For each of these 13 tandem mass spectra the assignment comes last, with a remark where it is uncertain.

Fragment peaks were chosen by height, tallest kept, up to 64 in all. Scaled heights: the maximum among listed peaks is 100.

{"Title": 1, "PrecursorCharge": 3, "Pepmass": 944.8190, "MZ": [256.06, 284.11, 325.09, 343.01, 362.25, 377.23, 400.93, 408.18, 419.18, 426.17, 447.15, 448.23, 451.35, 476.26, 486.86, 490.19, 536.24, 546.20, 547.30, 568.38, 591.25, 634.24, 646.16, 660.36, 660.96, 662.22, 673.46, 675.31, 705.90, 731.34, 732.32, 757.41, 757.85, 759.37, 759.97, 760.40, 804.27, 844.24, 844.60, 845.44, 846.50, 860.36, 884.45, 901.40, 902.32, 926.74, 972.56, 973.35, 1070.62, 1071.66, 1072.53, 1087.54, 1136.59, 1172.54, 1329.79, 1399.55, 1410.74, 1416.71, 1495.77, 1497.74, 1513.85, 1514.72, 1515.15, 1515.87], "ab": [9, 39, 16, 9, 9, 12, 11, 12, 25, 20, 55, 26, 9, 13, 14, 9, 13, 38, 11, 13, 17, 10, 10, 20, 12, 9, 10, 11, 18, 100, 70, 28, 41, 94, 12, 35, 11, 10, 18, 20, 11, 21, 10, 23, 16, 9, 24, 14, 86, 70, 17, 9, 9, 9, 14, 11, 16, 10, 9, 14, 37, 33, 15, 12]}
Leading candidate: [Delta:H(2)C(2)]-AGEYVNAIGAYLAPSGTTPLTPATQSQK
Match probability: 90%
Lower-ranked matches: nothing close
Modifications: an acetaldehyde adduct on the N-terminus
Share of listed intensity explained: 61%
Neutral mass: 2831.435 Da
Explained peaks: {"a3": 256.06, "b3": 284.11, "y3": 362.25, "a4": 419.18, "b4": 447.15, "b9^2": 451.35, "y4": 490.19, "b5": 546.20, "b5 13C": 547.30, "b11^2": 568.38, "y5": 591.25, "b6": 660.36, "y6": 662.22, "b7": 731.34, "y15^2": 757.85, "y7": 759.37, "y8": 860.36, "b9-17": 884.45, "b9": 901.40, "b9 13C": 902.32, "b10": 972.56, "y10": 1070.62, "y10 13C": 1071.66, "y22^2": 1087.54, "b24^2": 1172.54, "y13": 1329.79, "y14 or b14": 1416.71, "y15-18": 1495.77, "y15": 1513.85, "y15 13C": 1514.72}

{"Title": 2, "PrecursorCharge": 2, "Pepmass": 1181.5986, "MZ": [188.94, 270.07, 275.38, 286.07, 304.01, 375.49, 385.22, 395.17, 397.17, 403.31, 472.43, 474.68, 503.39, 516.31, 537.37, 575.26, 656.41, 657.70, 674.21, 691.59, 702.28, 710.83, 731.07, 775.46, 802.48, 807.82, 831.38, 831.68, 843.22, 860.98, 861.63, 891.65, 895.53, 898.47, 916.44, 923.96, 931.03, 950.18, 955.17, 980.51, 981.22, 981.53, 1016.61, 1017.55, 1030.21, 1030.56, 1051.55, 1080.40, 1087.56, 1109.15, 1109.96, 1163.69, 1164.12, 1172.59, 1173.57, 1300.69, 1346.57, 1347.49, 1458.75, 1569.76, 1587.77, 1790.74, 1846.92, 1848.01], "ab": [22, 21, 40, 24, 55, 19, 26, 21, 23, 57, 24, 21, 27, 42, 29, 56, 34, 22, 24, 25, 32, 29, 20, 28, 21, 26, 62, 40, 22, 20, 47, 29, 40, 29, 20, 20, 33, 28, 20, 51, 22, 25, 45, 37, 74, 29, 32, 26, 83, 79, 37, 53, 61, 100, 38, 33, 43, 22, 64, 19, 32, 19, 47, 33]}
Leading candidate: TSDVIGSDEGTHFTLQVK[Carbamidomethyl]DKK
Match probability: 55%
Lower-ranked matches: TSDVIGSDEGTHFTLQVKD[Carbamidomethyl]KK (confidence 20%)
Neutral mass: 2361.183 Da
Explained peaks, taking the likeliest candidate: {"b2": 188.94, "y2": 275.38, "b3-18": 286.07, "b3": 304.01, "b4-18": 385.22, "b4": 403.31, "b5": 516.31, "y4": 575.26, "y5 or b13^2": 674.21, "b8": 775.46, "y6": 802.48, "y14-18^2": 843.22, "y15^2": 895.53, "y7-17": 898.47, "y16^2": 923.96, "y17^2": 980.51, "y8": 1016.61, "y8 13C": 1017.55, "y18^2": 1030.21, "y19^2": 1087.56, "y9": 1163.69, "prec-18^2": 1172.59, "y10": 1300.69, "b13": 1346.57, "b13 13C": 1347.49, "y12": 1458.75, "y13-18": 1569.76, "y13": 1587.77, "y16": 1846.92, "y16 13C": 1848.01}

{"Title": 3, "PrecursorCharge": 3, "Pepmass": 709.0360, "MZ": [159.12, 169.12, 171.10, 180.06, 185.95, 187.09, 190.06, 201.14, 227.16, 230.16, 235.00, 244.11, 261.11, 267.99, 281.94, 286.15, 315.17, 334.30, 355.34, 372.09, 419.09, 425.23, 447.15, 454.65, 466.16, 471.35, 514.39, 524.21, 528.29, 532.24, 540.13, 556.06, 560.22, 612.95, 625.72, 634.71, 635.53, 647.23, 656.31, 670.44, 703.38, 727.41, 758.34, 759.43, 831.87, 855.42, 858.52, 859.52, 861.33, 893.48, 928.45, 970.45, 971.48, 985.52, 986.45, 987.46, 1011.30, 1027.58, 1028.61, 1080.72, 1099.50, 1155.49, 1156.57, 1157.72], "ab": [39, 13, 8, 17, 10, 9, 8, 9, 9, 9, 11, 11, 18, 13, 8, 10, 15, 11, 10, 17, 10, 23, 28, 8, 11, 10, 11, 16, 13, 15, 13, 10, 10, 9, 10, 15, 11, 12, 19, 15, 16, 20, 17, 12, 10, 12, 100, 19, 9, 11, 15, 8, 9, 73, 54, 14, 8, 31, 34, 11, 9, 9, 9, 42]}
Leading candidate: [Carbamidomethyl]-KVSVGQAQDGIGAVSFVYDK
Match probability: 50%
Lower-ranked matches: K[Carbamidomethyl]VSVGQAQDGIGAVSFVYDK (confidence 40%)
Neutral mass: 2124.086 Da
Explained peaks, taking the likeliest candidate: {"y2-18": 244.11, "y3": 425.23, "b4": 471.35, "b10^2": 514.39, "y4": 524.21, "b5": 528.29, "b13^2": 634.71, "b6": 656.31, "b7": 727.41, "y6": 758.34, "b8": 855.42, "y8": 928.45, "b9 or y19^2": 970.45, "y9": 985.52, "y9 13C": 986.45, "b10": 1027.58, "y11": 1155.49}

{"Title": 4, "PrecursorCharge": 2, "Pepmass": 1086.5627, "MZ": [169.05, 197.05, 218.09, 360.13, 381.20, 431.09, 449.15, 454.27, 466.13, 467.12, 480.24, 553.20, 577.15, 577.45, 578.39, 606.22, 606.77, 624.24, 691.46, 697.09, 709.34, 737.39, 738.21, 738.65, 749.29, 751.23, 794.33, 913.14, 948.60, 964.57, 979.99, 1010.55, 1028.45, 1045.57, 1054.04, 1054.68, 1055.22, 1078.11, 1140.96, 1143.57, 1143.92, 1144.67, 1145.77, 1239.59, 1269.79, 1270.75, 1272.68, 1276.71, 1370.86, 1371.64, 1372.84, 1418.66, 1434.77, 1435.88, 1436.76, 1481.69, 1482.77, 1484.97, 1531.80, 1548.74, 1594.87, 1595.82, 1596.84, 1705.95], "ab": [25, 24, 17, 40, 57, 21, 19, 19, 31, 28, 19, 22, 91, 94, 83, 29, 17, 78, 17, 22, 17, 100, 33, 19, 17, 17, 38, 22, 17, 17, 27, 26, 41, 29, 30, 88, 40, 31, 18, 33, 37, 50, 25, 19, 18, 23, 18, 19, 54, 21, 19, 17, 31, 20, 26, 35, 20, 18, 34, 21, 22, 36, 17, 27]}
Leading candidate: NVDHSAIGSM[Oxidation]PLTAALPVYAK as its M+1 isotope
Match probability: 99%
Lower-ranked matches: nothing close
Modifications: oxidation on M10
Share of listed intensity explained: 43%
Neutral mass: 2171.111 Da (M+1 peak)
Explained peaks: {"b2-17": 197.05, "y2": 218.09, "y3": 381.20, "b4-17": 449.15, "b4": 466.13, "y4": 480.24, "b5": 553.20, "y5": 577.45, "b6-18": 606.22, "b6": 624.24, "a7": 709.34, "b7": 737.39, "b7 13C": 738.21, "b8": 794.33, "y18-18^2": 913.14, "y19^2": 979.99, "b10": 1028.45, "y11": 1143.57, "y12-18": 1272.68, "y14": 1434.77, "y14 13C": 1435.88, "b15": 1481.69, "b15 13C": 1482.77, "b16": 1594.87, "y17": 1705.95}

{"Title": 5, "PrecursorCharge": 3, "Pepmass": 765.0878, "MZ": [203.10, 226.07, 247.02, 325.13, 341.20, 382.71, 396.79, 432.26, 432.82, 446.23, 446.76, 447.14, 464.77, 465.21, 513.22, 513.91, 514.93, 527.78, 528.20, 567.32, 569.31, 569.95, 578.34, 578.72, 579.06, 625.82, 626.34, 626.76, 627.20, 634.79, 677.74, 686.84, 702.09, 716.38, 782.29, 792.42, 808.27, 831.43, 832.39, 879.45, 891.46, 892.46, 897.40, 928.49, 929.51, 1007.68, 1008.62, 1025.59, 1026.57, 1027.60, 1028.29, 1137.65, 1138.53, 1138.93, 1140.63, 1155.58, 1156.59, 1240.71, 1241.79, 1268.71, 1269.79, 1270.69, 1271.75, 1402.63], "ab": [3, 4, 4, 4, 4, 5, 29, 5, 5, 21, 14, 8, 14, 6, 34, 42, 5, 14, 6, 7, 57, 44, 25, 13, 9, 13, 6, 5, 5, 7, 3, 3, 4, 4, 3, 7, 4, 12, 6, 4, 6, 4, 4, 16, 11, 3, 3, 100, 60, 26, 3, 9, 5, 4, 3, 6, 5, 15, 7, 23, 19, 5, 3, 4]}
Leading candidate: GRPK[Carbamidomethyl]APQVYTIPPPKEQMAK
Match probability: 35%
Lower-ranked matches: nothing close
Neutral mass: 2292.242 Da
Explained peaks: {"b7^2": 396.79, "b8^2": 446.23, "y8^2": 464.77, "y9^2": 513.22, "b9^2": 527.78, "b5": 567.32, "y10^2": 569.95, "b10^2": 578.34, "b11-18^2": 625.82, "b11^2": 634.79, "y12^2": 702.09, "y6-18": 716.38, "b7": 792.42, "y7": 831.43, "y7 13C": 832.39, "b8": 891.46, "y8": 928.49, "y8 13C": 929.51, "y9": 1025.59, "y9 13C": 1026.57, "b10-18": 1137.65, "b10": 1155.58, "b10 13C": 1156.59, "a11": 1240.71, "b11": 1268.71, "b11 13C": 1269.79, "y12": 1402.63}

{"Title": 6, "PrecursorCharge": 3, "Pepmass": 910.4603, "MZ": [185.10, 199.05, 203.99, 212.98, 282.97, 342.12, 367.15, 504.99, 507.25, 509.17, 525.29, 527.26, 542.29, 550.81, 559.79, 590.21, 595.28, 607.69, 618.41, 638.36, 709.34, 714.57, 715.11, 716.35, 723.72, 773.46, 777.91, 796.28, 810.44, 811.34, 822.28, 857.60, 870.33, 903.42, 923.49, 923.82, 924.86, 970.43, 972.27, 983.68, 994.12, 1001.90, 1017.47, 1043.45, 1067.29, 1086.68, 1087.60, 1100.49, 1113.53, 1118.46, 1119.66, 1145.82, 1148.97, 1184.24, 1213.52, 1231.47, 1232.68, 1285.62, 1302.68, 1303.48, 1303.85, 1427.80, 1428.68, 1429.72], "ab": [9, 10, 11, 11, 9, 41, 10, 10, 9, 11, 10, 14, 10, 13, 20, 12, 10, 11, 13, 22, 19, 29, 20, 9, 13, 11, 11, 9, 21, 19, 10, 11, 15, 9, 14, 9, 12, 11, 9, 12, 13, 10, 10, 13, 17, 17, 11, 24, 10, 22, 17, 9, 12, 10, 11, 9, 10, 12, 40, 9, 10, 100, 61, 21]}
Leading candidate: GSVGPK[Carbamidomethyl]SAEFTLAPDEYITALSAYGK
Match probability: 25%
Lower-ranked matches: GSVGPKSAE[Carbamidomethyl]FTLAPDEYITALSAYGK (confidence 20%); [Carbamidomethyl]-GSVGPKSAEFTLAPDEYITALSAYGK (confidence 20%)
Neutral mass: 2728.359 Da
Explained peaks, taking the likeliest candidate: {"y2": 203.99, "y3": 367.15, "y5-18": 507.25, "b10^2": 509.17, "y5": 525.29, "b11^2": 559.79, "y6": 638.36, "y7": 709.34, "y13^2": 714.57, "y8": 810.44, "b16^2": 822.28, "b9": 870.33, "y9": 923.49, "b10": 1017.47, "y10": 1086.68, "y10 13C": 1087.60, "b11-18": 1100.49, "b11": 1118.46, "b12": 1231.47, "b13": 1302.68, "b13 13C": 1303.48, "y13": 1427.80, "y13 13C": 1428.68}

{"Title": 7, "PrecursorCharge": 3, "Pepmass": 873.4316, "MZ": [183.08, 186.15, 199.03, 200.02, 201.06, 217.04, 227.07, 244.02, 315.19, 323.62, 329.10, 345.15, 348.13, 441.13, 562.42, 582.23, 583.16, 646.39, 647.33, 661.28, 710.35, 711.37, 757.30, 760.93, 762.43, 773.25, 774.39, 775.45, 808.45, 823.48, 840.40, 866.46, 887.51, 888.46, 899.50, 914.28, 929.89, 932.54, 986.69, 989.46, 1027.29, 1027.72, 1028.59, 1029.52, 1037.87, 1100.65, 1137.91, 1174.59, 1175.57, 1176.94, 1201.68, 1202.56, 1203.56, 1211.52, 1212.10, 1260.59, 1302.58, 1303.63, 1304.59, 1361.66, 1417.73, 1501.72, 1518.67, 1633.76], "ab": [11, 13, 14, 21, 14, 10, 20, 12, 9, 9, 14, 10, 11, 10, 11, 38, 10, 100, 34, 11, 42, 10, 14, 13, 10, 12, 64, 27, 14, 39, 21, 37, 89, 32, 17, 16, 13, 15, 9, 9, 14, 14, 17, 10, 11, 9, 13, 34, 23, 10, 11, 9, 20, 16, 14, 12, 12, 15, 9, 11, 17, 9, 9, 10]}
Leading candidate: AQEMFGHLLFGADTNVIQPM[Oxidation]NIR
Match probability: 70%
Lower-ranked matches: nothing close
Neutral mass: 2617.273 Da
Explained peaks: {"b2-17": 183.08, "b2": 200.02, "b3": 329.10, "y5": 646.39, "y5 13C": 647.33, "y6-17": 757.30, "y6": 774.39, "y6 13C": 775.45, "b16^2": 866.46, "y7": 887.51, "y7 13C": 888.46, "b8 or b17-18^2": 914.28, "y8": 986.69, "y9": 1100.65, "b10": 1174.59, "b10 13C": 1175.57, "y10": 1201.68, "y10 13C": 1202.56, "b12": 1302.58, "b13": 1417.73, "b14": 1518.67}

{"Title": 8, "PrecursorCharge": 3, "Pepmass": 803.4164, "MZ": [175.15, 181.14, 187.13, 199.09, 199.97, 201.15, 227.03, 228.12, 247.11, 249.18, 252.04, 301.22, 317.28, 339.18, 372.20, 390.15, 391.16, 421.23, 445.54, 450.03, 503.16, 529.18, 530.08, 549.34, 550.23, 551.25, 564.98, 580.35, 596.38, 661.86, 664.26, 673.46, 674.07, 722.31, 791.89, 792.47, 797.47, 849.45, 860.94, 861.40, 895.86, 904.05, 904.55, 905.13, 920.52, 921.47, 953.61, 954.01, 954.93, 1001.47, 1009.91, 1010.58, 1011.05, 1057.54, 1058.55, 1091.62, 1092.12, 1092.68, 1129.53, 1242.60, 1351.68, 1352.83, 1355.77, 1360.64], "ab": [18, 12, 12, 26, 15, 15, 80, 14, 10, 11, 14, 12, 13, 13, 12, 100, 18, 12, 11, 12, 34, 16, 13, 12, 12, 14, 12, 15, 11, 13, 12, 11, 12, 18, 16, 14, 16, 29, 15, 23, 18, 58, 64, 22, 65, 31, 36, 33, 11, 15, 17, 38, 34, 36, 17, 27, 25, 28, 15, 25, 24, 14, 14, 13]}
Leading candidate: [Delta:H(2)C(2)]-EAYLVSHNLLNAHAEAVEVFR
Match probability: 85%
Lower-ranked matches: nothing close
Modifications: an acetaldehyde adduct on the N-terminus
Share of listed intensity explained: 54%
Neutral mass: 2407.227 Da
Explained peaks: {"y1": 175.15, "a2": 199.09, "b2": 227.03, "b3-18": 372.20, "b3": 390.15, "b3 13C": 391.16, "y3": 421.23, "b4": 503.16, "y4": 550.23, "y10^2": 564.98, "y14^2": 791.89, "prec-18^3": 797.47, "y7": 849.45, "y15^2": 860.94, "y16^2": 904.05, "y8": 920.52, "y8 13C": 921.47, "y17^2": 953.61, "y18^2": 1009.91, "y9": 1057.54, "y9 13C": 1058.55, "y19^2": 1091.62, "y11": 1242.60, "b12": 1351.68, "b12 13C": 1352.83, "y12": 1355.77}

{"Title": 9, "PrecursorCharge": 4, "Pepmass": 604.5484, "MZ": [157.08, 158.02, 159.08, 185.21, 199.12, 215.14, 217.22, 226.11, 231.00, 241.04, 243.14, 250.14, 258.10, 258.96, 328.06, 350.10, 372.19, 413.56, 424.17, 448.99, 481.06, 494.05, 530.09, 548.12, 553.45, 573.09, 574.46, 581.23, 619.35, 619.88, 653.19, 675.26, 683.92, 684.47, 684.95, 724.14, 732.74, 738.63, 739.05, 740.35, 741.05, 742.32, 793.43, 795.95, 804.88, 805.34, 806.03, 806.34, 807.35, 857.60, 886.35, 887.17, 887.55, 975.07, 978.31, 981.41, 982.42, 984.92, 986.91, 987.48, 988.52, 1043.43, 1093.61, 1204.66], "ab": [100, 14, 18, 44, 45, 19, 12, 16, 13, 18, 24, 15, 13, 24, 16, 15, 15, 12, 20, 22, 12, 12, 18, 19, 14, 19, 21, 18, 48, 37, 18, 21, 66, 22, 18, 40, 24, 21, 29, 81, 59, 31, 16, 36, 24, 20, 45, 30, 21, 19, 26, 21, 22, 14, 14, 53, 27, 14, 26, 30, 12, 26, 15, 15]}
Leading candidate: ALEESNYELEGKIKE[Carbamidomethyl]WYEK
Match probability: 30%
Lower-ranked matches: ALEESNYELEGKIK[Carbamidomethyl]EWYEK (confidence 20%); ALEESNYELEGK[Carbamidomethyl]IKEWYEK (confidence 20%)
Neutral mass: 2414.164 Da
Explained peaks, taking the likeliest candidate: {"a2": 157.08, "imm. W": 159.08, "b2": 185.21, "y2-18": 258.10, "y9^3": 413.56, "y11^3": 494.05, "y9^2": 619.35, "y10^2": 683.92, "b13^2": 739.05, "y11^2": 740.35, "y5-18": 793.43, "y12^2": 804.88, "y13^2": 886.35, "y15^2": 987.48}

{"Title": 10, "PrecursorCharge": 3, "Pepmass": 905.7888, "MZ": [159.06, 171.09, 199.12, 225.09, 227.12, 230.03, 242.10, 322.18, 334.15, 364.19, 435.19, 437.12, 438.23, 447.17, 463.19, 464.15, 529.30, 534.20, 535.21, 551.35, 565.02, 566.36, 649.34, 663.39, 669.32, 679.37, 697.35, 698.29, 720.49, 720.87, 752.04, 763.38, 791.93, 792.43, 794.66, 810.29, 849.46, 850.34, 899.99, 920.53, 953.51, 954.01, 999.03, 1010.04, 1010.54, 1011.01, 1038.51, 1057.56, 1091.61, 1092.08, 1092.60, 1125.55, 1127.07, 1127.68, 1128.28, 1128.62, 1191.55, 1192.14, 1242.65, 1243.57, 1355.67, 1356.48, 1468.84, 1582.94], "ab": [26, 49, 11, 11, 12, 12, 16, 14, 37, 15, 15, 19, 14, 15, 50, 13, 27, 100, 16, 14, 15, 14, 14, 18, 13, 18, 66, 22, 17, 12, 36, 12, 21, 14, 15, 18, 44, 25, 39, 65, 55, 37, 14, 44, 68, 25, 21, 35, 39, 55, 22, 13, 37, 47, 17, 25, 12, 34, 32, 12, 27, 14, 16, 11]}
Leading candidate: [Delta:H(2)C(2)]-SGYEAYLVSHNLLNAHAEAVEVFR
Match probability: 90%
Lower-ranked matches: nothing close
Modifications: an acetaldehyde adduct on the N-terminus
Share of listed intensity explained: 67%
Neutral mass: 2714.345 Da
Explained peaks: {"b2": 171.09, "y2": 322.18, "b3": 334.15, "a4": 435.19, "b4": 463.19, "b4 13C": 464.15, "y9^2": 529.30, "b5": 534.20, "b5 13C": 535.21, "y10^2": 565.02, "y5": 649.34, "a6 or y12-18^2": 669.32, "b6-18": 679.37, "b6": 697.35, "b6 13C": 698.29, "y6": 720.49, "y20^3": 752.04, "y14^2": 791.93, "b14^2": 794.66, "b7": 810.29, "y7": 849.46, "y7 13C": 850.34, "prec-18^3": 899.99, "y8": 920.53, "y17^2": 953.51, "y18^2": 1010.54, "y9": 1057.56, "y19^2": 1091.61, "y20^2": 1127.07, "y10": 1128.62, "y21^2": 1191.55, "y11": 1242.65, "y11 13C": 1243.57, "y12": 1355.67, "y12 13C": 1356.48, "y13": 1468.84, "y14": 1582.94}

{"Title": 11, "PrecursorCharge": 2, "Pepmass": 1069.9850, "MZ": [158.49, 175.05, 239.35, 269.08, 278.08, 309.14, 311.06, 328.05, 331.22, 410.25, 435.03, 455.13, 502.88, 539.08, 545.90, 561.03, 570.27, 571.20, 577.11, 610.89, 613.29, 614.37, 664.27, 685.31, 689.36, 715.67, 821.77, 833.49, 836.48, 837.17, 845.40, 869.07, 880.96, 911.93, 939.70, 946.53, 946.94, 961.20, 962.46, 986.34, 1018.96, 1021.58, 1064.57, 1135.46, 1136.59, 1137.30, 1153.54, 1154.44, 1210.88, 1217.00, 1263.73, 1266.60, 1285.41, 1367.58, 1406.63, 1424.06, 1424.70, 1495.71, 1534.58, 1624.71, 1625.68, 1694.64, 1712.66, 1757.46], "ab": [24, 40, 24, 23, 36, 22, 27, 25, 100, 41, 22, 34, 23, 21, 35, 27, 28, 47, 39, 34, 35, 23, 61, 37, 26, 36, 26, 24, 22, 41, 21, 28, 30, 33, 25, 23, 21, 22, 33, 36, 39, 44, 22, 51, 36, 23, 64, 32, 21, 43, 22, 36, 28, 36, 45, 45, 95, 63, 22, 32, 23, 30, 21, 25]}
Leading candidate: LEGAGSEAGTLW[Oxidation]DDGAFDGVR
Match probability: 70%
Lower-ranked matches: nothing close
Neutral mass: 2137.955 Da
Explained peaks: {"y1": 175.05, "y3": 331.22, "b5-18": 410.25, "y6": 664.27, "y8": 836.48, "a10": 845.40, "b11": 986.34, "y10": 1153.54, "y10 13C": 1154.44, "y11": 1266.60, "b13-18": 1285.41, "y12": 1367.58, "y13": 1424.70, "y14": 1495.71, "y15": 1624.71, "y15 13C": 1625.68, "y16-17": 1694.64}

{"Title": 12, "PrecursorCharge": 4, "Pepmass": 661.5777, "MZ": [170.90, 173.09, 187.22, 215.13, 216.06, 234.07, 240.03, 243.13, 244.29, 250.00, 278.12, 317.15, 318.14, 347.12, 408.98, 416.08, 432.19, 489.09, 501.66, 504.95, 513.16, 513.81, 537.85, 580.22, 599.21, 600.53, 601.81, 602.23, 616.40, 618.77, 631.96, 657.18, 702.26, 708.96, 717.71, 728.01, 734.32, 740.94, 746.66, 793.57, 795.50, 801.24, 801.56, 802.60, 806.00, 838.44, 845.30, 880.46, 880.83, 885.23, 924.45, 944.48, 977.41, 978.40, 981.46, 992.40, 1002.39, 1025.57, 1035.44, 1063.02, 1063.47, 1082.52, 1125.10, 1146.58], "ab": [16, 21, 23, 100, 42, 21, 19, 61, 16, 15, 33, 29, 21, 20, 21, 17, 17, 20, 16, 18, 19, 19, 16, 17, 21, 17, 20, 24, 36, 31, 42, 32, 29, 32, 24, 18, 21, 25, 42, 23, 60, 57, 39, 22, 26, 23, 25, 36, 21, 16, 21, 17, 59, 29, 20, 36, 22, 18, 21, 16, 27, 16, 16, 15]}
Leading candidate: LEYNYNSHNVYIMADKQKN[Deamidated]GIK
Match probability: 95%
Lower-ranked matches: nothing close
Modifications: deamidation on N19
Share of listed intensity explained: 33%
Neutral mass: 2642.282 Da
Explained peaks: {"a2": 215.13, "b2": 243.13, "y3": 317.15, "y7^2": 408.98, "y4": 432.19, "y16^3": 616.40, "prec-18^4": 657.18, "y18^3": 708.96, "b20^3": 795.50, "y20^3": 801.24, "y15^2": 880.46, "y16^2": 924.45, "y17^2": 981.46, "y9": 1002.39, "y18^2": 1063.02}

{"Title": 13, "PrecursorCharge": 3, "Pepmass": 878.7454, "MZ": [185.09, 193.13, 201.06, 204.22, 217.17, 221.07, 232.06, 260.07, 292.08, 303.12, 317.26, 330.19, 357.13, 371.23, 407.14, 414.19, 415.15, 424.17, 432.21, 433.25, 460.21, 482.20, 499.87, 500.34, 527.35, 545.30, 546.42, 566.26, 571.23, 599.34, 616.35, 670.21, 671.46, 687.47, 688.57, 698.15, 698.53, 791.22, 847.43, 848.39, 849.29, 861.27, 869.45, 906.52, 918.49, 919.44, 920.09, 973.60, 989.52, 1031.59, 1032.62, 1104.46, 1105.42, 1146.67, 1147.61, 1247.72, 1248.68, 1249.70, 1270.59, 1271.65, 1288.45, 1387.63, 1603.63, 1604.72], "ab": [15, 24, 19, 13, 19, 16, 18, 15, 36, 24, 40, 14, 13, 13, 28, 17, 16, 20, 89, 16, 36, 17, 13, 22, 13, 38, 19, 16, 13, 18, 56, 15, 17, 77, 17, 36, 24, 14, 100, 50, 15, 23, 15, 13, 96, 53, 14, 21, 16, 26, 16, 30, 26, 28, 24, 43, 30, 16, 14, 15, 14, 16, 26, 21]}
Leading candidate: GYAFC[Carbamidomethyl]VYQDPSVTDIAC[Carbamidomethyl]AALN[Deamidated]GIK
Match probability: 99%
Lower-ranked matches: nothing close
Modifications: carbamidomethylation on C5, carbamidomethylation on C17 and deamidation on N21
Share of listed intensity explained: 70%
Neutral mass: 2633.214 Da
Explained peaks: {"a2": 193.13, "b2": 221.07, "y2": 260.07, "b3": 292.08, "y3": 317.26, "y4-18": 414.19, "y4": 432.21, "y4 13C": 433.25, "y9^2": 460.21, "y5-18": 527.35, "y5": 545.30, "a5": 571.23, "y6-17 or b5": 599.34, "y6": 616.35, "y7": 687.47, "y7 13C": 688.57, "y8": 847.43, "y8 13C": 848.39, "b7": 861.27, "y9": 918.49, "y9 13C": 919.44, "b8": 989.52, "y10": 1031.59, "y10 13C": 1032.62, "b9": 1104.46, "b9 13C": 1105.42, "y11": 1146.67, "y11 13C": 1147.61, "y12": 1247.72, "y12 13C": 1248.68, "b11-18": 1270.59, "b11": 1288.45, "b12": 1387.63, "b14": 1603.63, "b14 13C": 1604.72}

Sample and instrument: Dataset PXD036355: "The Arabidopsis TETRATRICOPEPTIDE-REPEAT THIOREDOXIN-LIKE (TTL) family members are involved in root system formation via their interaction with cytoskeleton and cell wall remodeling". Taxonomy: Arabidopsis thaliana. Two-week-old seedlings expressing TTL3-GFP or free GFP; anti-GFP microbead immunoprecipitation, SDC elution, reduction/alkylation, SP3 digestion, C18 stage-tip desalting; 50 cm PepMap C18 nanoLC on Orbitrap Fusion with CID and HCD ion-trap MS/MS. Cleaved with trypsin. Mass spectrometer used: Orbitrap Fusion. Low-resolution MS/MS; allow 0.5 m/z on fragment masses.